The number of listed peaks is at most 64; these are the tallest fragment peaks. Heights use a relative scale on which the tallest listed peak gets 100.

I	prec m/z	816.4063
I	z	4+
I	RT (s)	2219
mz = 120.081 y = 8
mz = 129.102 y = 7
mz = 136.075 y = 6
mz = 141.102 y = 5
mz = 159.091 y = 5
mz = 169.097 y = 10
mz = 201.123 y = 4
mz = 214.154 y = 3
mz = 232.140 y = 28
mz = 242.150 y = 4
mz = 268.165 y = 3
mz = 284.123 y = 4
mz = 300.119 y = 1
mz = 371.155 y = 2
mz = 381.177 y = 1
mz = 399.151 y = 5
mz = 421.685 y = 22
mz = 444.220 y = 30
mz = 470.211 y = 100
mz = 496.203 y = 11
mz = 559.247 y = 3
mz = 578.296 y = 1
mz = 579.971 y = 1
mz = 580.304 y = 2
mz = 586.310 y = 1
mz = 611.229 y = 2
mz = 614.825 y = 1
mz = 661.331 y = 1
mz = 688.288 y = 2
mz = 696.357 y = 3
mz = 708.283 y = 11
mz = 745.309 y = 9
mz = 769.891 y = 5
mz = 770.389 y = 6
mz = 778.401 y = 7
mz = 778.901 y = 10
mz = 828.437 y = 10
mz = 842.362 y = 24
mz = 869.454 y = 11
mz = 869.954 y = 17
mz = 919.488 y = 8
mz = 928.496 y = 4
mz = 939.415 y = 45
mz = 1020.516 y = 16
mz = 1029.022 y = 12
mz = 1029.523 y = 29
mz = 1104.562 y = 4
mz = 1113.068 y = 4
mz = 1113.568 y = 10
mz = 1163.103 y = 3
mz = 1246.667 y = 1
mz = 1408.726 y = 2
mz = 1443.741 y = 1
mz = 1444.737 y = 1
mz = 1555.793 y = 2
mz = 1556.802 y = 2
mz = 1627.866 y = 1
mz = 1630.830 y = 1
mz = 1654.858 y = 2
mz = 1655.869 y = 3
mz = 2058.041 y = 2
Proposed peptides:
1. QLWWGHRIPAYFVTVSDPAVPPGEDPDGR	0.90
Mods: none; Molecular formula: C151H216N40O42; Calculated mass: 3261.5996 Da; Precursor mass error: -1.1 ppm; Matched intensity: 90%; Cleavages seen: 13 of 28; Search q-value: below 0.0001; Protein match: Valine--tRNA ligase (VARS1, P26640); Precursor neutral mass: 3261.596 Da; Residues whose order the peaks leave open: Q1-L2, W3-Y11, T14-D17, P18-A19, P26-D27, G28-R29
What each peak is: 120.08 [imm. F]; 136.08 [imm. Y]; 141.10 [int(PA-CO)]; 159.09 [imm. W]; 169.10 [int(PA)]; 201.12 [int(VT)]; 214.15 [a2]; 232.14 [y2]; 242.15 [b2]; 268.17 [int(PAV)]; 284.12 [int(DPA)]; 300.12 [int(SDP)]; 371.16 [int(SDPA)]; 381.18 [int(PPGE)]; 399.15 [int(PGED)]; 421.69 [y8^2]; 444.22 [y4]; 470.21 [y9^2]; 496.20 [int(PPGED)]; 559.25 [y5]; 578.30 [int(PAYFV)]; 611.23 [int(PGEDPD)]; 614.83 [b10-NH3^2]; 688.29 [y6]; 696.36 [b11-NH3^2]; 745.31 [y7]; 769.89 [b12-NH3^2]; 770.39 [b12-NH3^2 13C]; 778.40 [b12^2]; 778.90 [b12^2 13C]; 842.36 [y8]; 869.45 [b14-H2O^2]; 869.95 [b14-H2O^2 13C]; 939.42 [y9]; 1020.52 [b17-NH3^2]; 1029.02 [b17^2]; 1029.52 [b17^2 13C]; 1104.56 [b19-NH3^2]; 1113.07 [b19^2]; 1113.57 [b19^2 13C]; 1408.73 [b11]; 1555.79 [b12]; 1556.80 [b12 13C]; 1654.86 [b13]; 1655.87 [b13 13C]

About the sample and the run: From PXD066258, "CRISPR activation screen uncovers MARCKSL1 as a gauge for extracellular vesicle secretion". Biological source: Homo sapiens. Peptides were produced with trypsin as the protease. Precursors were fragmented using HCD.